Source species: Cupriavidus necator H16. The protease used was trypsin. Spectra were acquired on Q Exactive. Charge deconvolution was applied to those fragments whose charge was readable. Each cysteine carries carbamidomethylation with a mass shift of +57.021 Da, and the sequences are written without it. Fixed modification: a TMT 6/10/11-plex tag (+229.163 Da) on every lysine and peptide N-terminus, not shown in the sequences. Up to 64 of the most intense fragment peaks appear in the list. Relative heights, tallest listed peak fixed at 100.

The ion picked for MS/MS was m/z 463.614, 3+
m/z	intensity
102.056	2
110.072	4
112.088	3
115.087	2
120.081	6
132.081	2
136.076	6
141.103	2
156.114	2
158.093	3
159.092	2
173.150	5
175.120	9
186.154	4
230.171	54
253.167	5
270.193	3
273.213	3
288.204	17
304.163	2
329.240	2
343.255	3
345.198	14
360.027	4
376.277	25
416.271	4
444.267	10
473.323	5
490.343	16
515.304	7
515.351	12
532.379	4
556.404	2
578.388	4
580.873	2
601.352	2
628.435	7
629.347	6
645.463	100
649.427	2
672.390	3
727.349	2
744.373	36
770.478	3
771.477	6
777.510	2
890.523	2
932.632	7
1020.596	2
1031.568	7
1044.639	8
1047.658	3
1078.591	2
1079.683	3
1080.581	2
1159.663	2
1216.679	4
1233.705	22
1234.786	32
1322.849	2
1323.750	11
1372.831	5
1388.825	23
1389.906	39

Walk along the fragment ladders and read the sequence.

The precursor is at m/z 463.614, its charge is 3+, and its neutral mass is 1387.820 Da.

y fragments, read from the C-terminus, starting with one water and one proton (19.018):
y1 376.277: +357.259 = K(+229.16)
y2 532.379: +156.102 = R
y3 645.463: +113.084 = L/I
y? 1044.639: +399.176 = a stretch of undetermined residues
Step from the final y ion to the whole peptide (MH+): 344.19 = D with the terminal +229.16

b series, N-terminal residue first, counted from a proton (1.007):
b1 345.198: +344.191 = D with the terminal +229.16
b2 444.267: +99.069 = V
b3 515.304: +71.037 = A
b4 629.347: +114.043 = N
b5 744.373: +115.026 = D
What remains between the final b ion and the whole peptide (MH+, less water)? 626.44 = a stretch of undetermined residues

The sequence assigned to this spectrum is DVANDIRK, and its computed mass is 1387.819 Da. These steps cannot tell L from I.

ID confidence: 0.99
Marked peaks: y3 (645.46); whole tag (230.17); b5 (744.37); y1 (376.28); p (1388.83); b1 (345.20); y2-NH3 (515.35); b2 (444.27); y7 (1044.64); b3 (515.30); y3-NH3 (628.44); b4 (629.35); y2 (532.38); a2 (416.27); immonium R-NH3 (112.09); b5-NH3 (727.35); a4 (601.35)